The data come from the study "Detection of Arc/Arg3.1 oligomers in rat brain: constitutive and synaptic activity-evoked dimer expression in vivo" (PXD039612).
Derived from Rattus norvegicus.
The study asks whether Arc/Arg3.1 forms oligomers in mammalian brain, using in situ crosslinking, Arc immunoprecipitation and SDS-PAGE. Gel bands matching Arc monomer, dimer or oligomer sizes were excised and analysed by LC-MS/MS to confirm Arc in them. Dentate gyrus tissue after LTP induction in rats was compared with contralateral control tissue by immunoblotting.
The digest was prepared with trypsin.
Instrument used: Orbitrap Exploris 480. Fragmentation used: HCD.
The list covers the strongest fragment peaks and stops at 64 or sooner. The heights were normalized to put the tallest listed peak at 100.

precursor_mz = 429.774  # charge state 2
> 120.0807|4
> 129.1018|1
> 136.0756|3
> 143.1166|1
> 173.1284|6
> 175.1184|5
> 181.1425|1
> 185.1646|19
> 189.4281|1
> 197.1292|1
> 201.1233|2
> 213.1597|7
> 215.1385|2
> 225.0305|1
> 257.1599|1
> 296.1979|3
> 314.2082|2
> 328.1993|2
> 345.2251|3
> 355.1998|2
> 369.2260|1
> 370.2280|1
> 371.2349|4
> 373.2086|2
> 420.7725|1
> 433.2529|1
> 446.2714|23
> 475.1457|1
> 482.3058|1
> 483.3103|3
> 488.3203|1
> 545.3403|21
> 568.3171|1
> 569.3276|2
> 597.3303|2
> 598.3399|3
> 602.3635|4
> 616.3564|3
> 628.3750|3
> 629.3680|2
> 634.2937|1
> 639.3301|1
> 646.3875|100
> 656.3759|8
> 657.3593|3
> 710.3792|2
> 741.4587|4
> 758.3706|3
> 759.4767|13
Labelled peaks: y1 = 175.1184, y3 = 345.2251, y4 = 446.2714, y5 = 545.3403, y6 = 646.3875, y7 = 759.4767, b2 = 213.1597, b3 = 314.2082, y2-NH3 = 257.1599, y3-NH3 = 328.1993, y6-H2O = 628.3750, y6-NH3 = 629.3680, y7-H2O = 741.4587, y7-H2O(2+) = 371.2349, b3-H2O = 296.1979, a2 = 185.1646, prec-H2O(2+) = 420.7725, int(TV-CO) = 173.1284, int(LT-H2O) = 197.1292, int(TV) = 201.1233, int(LT) = 215.1385, int(TVTA) = 373.2086
Ranking: {"VLTVTAVR": "secure, 99%"}
Formula: C38H71N11O11
Calculated mass: 857.5335 Da
Backbone bonds with an ion: 6 of 7
Protein match: Trifunctional purine biosynthetic protein adenosine-3 (Gart, A6JLG8)
Protein's organism: Rattus norvegicus
Measured neutral mass: 857.533 Da
Order not shown by the fragments: A6-V7